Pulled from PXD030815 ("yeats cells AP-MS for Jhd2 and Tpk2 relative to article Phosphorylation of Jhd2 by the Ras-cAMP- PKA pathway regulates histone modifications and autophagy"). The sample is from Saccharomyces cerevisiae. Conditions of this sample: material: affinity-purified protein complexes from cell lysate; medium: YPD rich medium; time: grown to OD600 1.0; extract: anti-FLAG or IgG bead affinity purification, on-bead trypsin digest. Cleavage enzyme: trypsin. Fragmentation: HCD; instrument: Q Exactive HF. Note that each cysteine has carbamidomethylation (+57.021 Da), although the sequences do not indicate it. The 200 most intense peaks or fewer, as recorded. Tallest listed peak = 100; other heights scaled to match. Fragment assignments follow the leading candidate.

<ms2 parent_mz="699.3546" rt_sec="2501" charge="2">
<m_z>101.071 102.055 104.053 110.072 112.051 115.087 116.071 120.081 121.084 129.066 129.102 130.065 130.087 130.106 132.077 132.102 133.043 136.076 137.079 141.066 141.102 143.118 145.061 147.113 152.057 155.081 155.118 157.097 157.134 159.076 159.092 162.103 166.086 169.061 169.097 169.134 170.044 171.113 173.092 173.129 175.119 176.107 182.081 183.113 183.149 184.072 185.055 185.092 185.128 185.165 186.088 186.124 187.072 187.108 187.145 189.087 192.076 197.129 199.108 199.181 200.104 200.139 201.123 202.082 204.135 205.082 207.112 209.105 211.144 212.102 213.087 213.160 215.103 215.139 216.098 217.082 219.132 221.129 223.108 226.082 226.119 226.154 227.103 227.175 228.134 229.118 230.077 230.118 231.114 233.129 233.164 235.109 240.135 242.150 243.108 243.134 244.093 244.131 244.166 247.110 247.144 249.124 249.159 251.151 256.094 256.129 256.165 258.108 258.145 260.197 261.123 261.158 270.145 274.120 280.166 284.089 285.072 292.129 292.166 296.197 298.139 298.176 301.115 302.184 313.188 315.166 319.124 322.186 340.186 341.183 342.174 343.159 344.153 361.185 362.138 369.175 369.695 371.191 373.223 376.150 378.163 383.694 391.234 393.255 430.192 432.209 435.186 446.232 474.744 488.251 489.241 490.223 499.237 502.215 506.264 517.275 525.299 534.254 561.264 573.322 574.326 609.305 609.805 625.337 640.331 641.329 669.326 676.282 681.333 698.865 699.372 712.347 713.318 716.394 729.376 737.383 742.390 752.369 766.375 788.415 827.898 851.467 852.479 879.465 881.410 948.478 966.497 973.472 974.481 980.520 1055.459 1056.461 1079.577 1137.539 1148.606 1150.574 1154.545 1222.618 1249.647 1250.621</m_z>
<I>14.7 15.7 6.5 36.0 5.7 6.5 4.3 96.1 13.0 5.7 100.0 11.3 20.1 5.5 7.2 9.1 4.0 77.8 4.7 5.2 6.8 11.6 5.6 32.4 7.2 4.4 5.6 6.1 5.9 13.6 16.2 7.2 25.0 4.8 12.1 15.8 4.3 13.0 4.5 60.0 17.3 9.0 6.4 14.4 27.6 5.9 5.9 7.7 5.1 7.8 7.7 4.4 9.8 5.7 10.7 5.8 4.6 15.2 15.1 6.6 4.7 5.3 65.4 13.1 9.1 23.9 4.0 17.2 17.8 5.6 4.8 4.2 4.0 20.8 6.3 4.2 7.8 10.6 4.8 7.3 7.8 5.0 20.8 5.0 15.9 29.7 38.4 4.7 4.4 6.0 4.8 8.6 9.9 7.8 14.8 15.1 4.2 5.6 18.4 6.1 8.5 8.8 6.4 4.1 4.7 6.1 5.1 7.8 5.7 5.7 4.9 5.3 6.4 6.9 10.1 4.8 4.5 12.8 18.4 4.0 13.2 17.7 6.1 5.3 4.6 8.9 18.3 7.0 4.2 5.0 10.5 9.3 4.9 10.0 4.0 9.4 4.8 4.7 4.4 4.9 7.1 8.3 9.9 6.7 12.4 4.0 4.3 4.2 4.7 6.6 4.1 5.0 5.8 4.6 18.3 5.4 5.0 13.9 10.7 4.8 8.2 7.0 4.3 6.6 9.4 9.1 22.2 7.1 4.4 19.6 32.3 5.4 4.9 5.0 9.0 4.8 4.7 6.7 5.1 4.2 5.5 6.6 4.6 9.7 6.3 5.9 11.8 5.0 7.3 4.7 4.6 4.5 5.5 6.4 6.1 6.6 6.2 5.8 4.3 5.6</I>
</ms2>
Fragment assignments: 205.082 y2, 319.124 y3, 432.209 y4, 729.376 y7, 292.166 b2, 391.234 b3, 506.264 b4, 669.326 b5, 766.375 b6, 383.694 b6++, 879.465 b7, 966.497 b8, 1079.577 b9, 187.072 y2-H2O, 301.115 y3-H2O, 502.215 y5-NH3, 712.347 y7-NH3, 609.305 y11-NH3++, 373.223 b3-H2O, 488.251 b4-H2O, 489.241 b4-NH3, 948.478 b8-H2O, 474.744 b8-H2O++, 641.329 a5, 851.467 a7, 136.076 Imm-Y, 137.079 Imm-Y isotope, 609.805 y11-NH3++ isotope
Matches:
  YKVDYPISLNDA (90%)
Formula: C64H96N14O21; Calculated mass: 1396.6874 Da; Precursor error: +5.1 ppm; Matched intensity: 15%; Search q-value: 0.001; Protein: Protein SIS1 (SIS1, P25294); Location: 332-343; Protein's organism: Saccharomyces cerevisiae; Order not fixed by the main ion series: Y1-K2, D11-A12